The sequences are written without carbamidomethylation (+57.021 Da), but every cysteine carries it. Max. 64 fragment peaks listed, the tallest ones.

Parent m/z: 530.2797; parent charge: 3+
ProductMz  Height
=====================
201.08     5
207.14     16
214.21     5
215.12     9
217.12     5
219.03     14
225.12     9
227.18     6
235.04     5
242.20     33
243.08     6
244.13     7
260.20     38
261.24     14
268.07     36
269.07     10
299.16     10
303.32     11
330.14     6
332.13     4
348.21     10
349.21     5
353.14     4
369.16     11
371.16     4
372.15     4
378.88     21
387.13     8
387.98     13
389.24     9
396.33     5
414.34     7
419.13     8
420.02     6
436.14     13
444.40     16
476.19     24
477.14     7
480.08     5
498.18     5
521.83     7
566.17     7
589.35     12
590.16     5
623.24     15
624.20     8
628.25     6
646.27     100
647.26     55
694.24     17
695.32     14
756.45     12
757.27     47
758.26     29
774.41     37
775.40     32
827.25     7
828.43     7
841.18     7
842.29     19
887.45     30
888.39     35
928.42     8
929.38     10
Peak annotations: y9+++ (348.21), y3 (372.15), y7++ (414.34)
Candidate: IISFSVDPENDKPK
Reliability: 0.55

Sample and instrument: The sample analysed here came from Bacillus subtilis subsp. subtilis NCIB 3610 = ATCC 6051 = DSM 10. Protein cleavage by trypsin. MS/MS fragmentation: HCD. Fragment masses are of low resolution, good to about 0.5 m/z.